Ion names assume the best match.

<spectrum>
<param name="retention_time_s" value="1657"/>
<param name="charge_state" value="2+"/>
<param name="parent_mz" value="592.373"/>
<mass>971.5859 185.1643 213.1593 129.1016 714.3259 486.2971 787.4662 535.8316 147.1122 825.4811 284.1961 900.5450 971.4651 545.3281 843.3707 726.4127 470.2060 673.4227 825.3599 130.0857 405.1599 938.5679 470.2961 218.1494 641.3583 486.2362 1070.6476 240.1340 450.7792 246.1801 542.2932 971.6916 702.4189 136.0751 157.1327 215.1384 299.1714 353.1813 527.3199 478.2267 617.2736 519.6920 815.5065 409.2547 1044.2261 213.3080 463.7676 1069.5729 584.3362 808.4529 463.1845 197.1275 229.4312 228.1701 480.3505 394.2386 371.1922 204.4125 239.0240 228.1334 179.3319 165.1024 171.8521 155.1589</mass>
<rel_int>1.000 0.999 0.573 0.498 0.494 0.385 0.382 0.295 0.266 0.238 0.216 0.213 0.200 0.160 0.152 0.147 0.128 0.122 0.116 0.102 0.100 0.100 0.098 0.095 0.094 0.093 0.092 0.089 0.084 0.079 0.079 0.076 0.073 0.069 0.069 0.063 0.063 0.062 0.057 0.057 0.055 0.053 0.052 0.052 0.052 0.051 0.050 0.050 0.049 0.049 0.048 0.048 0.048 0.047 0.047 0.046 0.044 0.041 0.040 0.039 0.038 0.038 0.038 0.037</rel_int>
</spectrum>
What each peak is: 147.1122: y1+ | 246.1801: y2+ | 545.3281: y5+ | 673.4227: y6+ | 787.4662: y7+ | 394.2386: y7++ | 900.5450: y8+ | 450.7792: y8++ | 971.5859: y9+ | 486.2971: y9++ | 1070.6476: y10+ | 535.8316: y10++ | 213.1593: b2+ | 284.1961: b3+ | 825.4811: b8+ | 938.5679: b9+ | 129.1016: y1-H2O+ | 130.0857: y1-NH3+ | 228.1701: y2-H2O+ | 470.2961: y4-H2O+ | 527.3199: y5-H2O+ | 808.4529: b8-NH3+ | 185.1643: a2+ | 228.1334: int LN | 299.1714: int ALN
Assignment: IVALNKGEIVK [confident, 99%]
Calculated mass: 1182.7336 Da; Matched intensity: 66%; Backbone bonds with an ion: 9 of 10; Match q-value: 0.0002; Precursor neutral mass: 1182.731 Da; Residues the ladder does not order: G7-E8
Probable second peptide in the scan: LVKEPFC(cam)YK, 2+, precursor 592.31. Ions: 470.2060: y3+ | 617.2736: y4+ | 714.3259: y5+ | 843.3707: y6+ | 971.4651: y7+

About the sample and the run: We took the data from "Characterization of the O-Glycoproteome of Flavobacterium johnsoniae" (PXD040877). The sample under study is from Flavobacterium johnsoniae UW101. Conditions of this sample: strain: UW101; extract: SDS-PAGE gel bands, trypsin digest. Proteins were proteolysed with trypsin. For these measurements the instrument was Orbitrap Fusion Lumos.